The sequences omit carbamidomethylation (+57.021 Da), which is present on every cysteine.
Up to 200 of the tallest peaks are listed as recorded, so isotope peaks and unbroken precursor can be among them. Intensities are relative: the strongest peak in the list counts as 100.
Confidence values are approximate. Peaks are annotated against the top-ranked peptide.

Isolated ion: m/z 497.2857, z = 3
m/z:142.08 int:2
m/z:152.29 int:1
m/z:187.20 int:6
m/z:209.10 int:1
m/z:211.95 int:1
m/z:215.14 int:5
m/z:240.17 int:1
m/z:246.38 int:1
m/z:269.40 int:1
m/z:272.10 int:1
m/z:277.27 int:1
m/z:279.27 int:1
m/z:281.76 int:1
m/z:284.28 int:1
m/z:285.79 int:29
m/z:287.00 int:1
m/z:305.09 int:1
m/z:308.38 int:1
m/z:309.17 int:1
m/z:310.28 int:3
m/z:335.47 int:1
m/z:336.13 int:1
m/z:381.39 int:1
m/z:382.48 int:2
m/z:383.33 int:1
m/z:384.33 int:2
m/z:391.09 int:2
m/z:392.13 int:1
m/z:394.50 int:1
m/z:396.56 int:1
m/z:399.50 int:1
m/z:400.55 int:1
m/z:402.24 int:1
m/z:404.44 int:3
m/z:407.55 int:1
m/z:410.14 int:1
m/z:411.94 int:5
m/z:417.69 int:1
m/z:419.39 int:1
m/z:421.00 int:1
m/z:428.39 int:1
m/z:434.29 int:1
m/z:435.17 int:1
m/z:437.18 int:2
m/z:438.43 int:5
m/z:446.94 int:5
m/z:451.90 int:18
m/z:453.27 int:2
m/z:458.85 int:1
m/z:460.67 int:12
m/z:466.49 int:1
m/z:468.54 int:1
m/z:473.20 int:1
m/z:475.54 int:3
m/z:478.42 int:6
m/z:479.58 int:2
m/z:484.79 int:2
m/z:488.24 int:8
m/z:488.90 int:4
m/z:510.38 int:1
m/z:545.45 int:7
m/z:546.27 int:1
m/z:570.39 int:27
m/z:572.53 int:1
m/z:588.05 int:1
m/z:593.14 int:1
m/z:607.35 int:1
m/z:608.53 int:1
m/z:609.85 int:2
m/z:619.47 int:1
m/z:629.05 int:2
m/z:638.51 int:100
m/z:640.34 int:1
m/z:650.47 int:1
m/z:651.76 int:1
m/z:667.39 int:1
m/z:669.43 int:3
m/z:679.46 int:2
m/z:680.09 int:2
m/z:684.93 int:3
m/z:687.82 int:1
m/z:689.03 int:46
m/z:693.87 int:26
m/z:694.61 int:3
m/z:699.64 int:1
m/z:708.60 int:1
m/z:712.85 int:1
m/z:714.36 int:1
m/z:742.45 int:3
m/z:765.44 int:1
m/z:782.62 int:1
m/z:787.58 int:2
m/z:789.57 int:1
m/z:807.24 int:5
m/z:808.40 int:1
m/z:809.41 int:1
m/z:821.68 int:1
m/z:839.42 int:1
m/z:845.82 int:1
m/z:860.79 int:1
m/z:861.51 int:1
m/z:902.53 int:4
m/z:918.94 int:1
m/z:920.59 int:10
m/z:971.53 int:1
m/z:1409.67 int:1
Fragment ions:
  570.39 y5
  285.79 y5++
  669.43 y6
  488.90 y9++
  545.45 y10++
  609.85 y11++
  638.51 y12++
  689.03 y13++
  215.14 b2
  920.59 b9
  460.67 b9++
  680.09 y13-H2O++
  902.53 b9-H2O
  451.90 b9-H2O++
  187.20 a2
Putative peptide: ITGEIHGLVPNALR
Reliability: 99%
Modified residues: none | Precursor error: -4.0 ppm | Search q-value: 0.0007 | Protein: Superoxide dismutase [Cu-Zn] (M408DRAFT_15679, A0A0C3BF15) | Precursor neutral mass: 1488.835 Da

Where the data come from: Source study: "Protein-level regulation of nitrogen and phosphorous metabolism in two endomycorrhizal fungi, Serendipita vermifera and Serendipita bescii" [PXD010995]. The specimen is from Serendipita vermifera MAFF 305830. Sample details: method: 2D LC-MS/MS, LTQ Orbitrap. Protein digestion was performed with trypsin. Expect fragment mass errors of up to 0.5 m/z.